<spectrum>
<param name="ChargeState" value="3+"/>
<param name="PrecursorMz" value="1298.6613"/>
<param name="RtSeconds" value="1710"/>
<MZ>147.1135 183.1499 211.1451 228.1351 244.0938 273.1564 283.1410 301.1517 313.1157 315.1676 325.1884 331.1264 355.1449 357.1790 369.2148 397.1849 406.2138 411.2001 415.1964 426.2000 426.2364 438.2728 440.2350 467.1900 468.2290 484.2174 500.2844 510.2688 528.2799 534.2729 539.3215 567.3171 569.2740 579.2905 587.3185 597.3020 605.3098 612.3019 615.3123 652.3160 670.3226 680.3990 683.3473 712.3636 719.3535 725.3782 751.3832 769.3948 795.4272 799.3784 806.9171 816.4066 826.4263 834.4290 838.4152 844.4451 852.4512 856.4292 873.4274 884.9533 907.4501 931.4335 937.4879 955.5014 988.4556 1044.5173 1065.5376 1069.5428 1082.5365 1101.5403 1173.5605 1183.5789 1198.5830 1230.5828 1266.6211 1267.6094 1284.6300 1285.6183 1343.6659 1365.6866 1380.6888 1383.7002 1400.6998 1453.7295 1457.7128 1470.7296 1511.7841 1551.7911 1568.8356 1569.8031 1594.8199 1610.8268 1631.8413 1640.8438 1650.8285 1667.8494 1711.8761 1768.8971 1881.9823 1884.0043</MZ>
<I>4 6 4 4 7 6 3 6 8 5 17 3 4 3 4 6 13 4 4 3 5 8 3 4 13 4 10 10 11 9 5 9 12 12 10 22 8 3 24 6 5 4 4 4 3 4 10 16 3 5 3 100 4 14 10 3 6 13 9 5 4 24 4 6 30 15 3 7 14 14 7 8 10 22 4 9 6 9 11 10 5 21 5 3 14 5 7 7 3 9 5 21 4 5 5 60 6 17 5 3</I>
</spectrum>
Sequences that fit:
* SGGVGGLSPPC(cam)ITTVSVNESLLTPLNLE(cam)IDPNAQC(cam)VK	0.35
* SGGVGGLSPPC(cam)ITTVSVNESLLTPLNLEID(cam)PNAQC(cam)VK	0.35
Observed mass: 3892.962 Da
Assigned peaks for the leading candidate: y_7 at 816.4066; y_14 at 1667.8494; b_8 at 615.3123; y_8 at 931.4335; y_10 at 1230.5828; b_8-H2O at 597.3020; b_15 at 1383.7002; internal PLN at 325.1884; y_15 at 1768.8971; y_9 at 1044.5173; b_12 at 1082.5365; y_12 at 1457.7128; y_14++ at 834.4290; y_3 at 406.2138; internal PPC(cam)I at 468.2290; internal PPC(cam)IT at 569.2740; b_7 at 528.2799; y_11 at 1343.6659; b_15-H2O at 1365.6866; a_8 at 587.3185; b_7-H2O at 510.2688; a_7 at 500.2844; b_17 at 1569.8031; y_4 at 534.2729; internal NES-H2O at 313.1157; internal PLNL at 438.2728; y_5 at 605.3098; b_13 at 1183.5789; b_17-H2O at 1551.7911; internal NE at 244.0938; a_4 at 273.1564; internal PL-CO at 183.1499; b_4 at 301.1517; b_6-H2O at 397.1849; b_14 at 1284.6300; internal PPC(cam)ITT at 670.3226; y_16 at 1881.9823; y_14-NH3 at 1650.8285; internal GGLS at 315.1676; b_16 at 1470.7296; y_15++ at 884.9533; y_7-NH3 at 799.3784; internal TPLN at 426.2364; internal PNAQ at 411.2001; internal LN at 228.1351; internal PPC(cam) at 355.1449; b_9 at 712.3636; y_29-NH3++ at 1631.8413; y_1 at 147.1135; internal PL at 211.1451; b_14-H2O at 1266.6211; b_6 at 415.1964; b_4-H2O at 283.1410; internal NES at 331.1264; y_6 at 719.3535

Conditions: Protein cleavage by trypsin. Mass spectrometer: Orbitrap Fusion Lumos. Fragmentation method: HCD.